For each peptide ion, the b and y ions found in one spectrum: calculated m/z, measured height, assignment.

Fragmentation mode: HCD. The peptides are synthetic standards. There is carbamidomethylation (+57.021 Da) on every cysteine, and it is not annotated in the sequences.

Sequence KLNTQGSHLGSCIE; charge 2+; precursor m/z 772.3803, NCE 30
148.060	8	y1
242.186	18	b2
261.145	21	y2
356.229	11	b3
421.175	18	y3
433.728	24	b8++
457.277	5	b4
490.270	18	b9++
508.207	4	y4
518.780	25	b10++
562.296	34	b11++
565.229	8	y5
585.336	8	b5
642.312	100	b12++
678.313	19	y6
698.854	60	b13++
708.333	4	y13++
729.389	8	b7
815.372	18	y7
866.448	34	b8
902.404	6	y8
959.425	28	y9
979.532	36	b9
1036.553	12	b10
1087.484	6	y10
1123.585	13	b11
1188.531	15	y11
1283.616	4	b12
1302.574	25	y12
1415.658	9	y13

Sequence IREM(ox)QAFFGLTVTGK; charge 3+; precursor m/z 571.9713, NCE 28
147.113	4	y1
204.134	6	y2
270.192	3	b2
273.639	2	b4++
305.182	18	y3
309.695	2	y6++
337.668	25	b5++
338.205	1	y7++
373.187	40	b6++
399.235	1	b3
404.250	11	y4
411.740	16	y8++
446.721	16	b7++
485.274	2	y9++
505.298	30	y5
520.255	3	b8++
546.270	7	b4
548.766	4	b9++
605.308	1	b10++
618.382	16	y6
655.832	1	b11++
674.329	24	b5
675.404	100	y7
745.366	55	b6
755.890	1	b13++
784.401	1	b14++
800.911	1	y14++
822.472	84	y8
892.435	48	b7
969.540	37	y9
1039.503	4	b8
1040.578	4	y10
1096.524	8	b9
1209.609	1	b10
1310.656	1	b11

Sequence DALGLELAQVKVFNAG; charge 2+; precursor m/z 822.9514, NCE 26
187.071	54	b2
300.155	46	b3
357.177	100	b4
470.261	37	b5
599.304	56	b6
635.351	52	y6
712.388	33	b7
785.435	78	b15++
862.478	43	y8
933.515	83	y9
1175.642	48	y11
1237.715	33	b12

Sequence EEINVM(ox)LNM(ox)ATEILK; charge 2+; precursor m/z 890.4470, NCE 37
147.113	28	y1
259.092	100	b2
260.197	41	y2
372.177	16	b3
373.281	21	y3
411.225	2	y7++
486.219	14	b4
502.324	17	y4
585.288	8	b5
603.371	24	y5
674.408	24	y6
732.323	3	b6
821.444	11	y7
935.487	23	y8
1048.571	21	y9
1195.606	13	y10
1294.675	3	y11

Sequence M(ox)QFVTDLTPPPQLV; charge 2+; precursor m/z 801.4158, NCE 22
231.170	5	y2
276.101	2	b2
423.170	4	b3
456.282	4	y4
522.238	6	b4
553.334	8	y5
623.286	3	b5
650.387	100	y6
738.313	3	b6
751.435	7	y7
851.397	8	b7
952.444	42	b8
979.546	1	y9
1049.497	2	b9
1080.594	2	y10
1146.550	1	b10
1371.661	2	b12

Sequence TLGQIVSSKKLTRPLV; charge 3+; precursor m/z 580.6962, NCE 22
118.086	1	y1
215.139	31	b2
272.160	3	b3
328.223	1	y3
349.732	1	y6++
400.219	3	b4
413.779	1	y7++
477.827	1	y8++
484.324	1	y4
513.303	2	b5
521.343	1	y9++
521.816	1	b10++
564.859	4	y10++
578.358	2	b11++
585.372	2	y5
612.372	1	b6
614.393	10	y11++
670.935	11	y12++
698.456	2	y6
734.964	5	y13++
755.459	1	b14++
763.475	100	y14++
820.017	2	y15++
826.551	1	y7
914.531	1	b9

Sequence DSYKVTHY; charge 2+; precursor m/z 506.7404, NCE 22
182.081	100	y1
203.066	8	b2
319.140	11	y2
405.711	25	y6++
416.203	70	b7++
420.188	7	y3
449.227	43	y7++
519.256	24	y4
593.293	5	b5
647.351	29	y5
694.341	13	b6
810.414	13	y6